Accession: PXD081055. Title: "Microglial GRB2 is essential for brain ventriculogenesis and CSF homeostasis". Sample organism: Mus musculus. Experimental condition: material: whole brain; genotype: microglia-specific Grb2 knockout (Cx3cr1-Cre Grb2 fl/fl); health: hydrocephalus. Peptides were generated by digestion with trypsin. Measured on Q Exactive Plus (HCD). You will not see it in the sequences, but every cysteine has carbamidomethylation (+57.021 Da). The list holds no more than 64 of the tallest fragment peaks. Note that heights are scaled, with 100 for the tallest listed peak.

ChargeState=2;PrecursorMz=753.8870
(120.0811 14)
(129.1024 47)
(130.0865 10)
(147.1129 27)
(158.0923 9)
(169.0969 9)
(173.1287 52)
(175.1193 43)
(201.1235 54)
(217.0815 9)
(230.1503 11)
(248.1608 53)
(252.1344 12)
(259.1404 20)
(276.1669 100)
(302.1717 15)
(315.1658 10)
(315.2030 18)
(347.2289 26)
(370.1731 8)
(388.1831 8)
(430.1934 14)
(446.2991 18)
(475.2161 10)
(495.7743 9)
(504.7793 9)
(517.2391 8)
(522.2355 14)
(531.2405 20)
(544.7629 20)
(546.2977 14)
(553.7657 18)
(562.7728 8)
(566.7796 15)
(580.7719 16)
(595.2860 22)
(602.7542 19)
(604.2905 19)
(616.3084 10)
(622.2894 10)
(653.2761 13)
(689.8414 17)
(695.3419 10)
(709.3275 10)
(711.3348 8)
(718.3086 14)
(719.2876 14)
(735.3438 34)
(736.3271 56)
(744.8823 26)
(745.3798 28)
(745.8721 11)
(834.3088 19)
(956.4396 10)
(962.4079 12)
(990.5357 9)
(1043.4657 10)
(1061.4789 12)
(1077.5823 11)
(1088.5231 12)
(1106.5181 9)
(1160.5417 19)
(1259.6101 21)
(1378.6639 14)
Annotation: y1 +K at 147.11, y2 +T at 248.16, y3 +V at 347.23, y4 +V at 446.30, y9 at 990.54, y9++ at 495.77, y10 +S at 1077.58, y13 +GED at 1378.66, y13++ at 689.84, b3 +KGE at 315.17, b4 +D at 430.19, b7 +SSD at 719.29, b8 +D at 834.31, b9 +K at 962.41, b10 +V at 1061.48, b10++ at 531.24, b11 +V at 1160.54, b11++ at 580.77, b12 +V at 1259.61, y1-H2O at 129.10, y1-NH3 at 130.09, y2-H2O at 230.15, b2-NH3 at 169.10, b10-H2O at 1043.47, b10-H2O++ at 522.24, precursor-H2O++ at 744.88, precursor-NH3++ at 745.38
Putative IDs:
#1 KGEDSSDDKVVVTK 99%
Formula: C62H107N17O26; Theoretical neutral mass: 1505.7573 Da; Error: +1.4 ppm; Protein match: Neurofilament medium polypeptide (Nefm, P08553); Neutral mass: 1505.759 Da; Residues the ladder does not order: G2-E3, S6-D7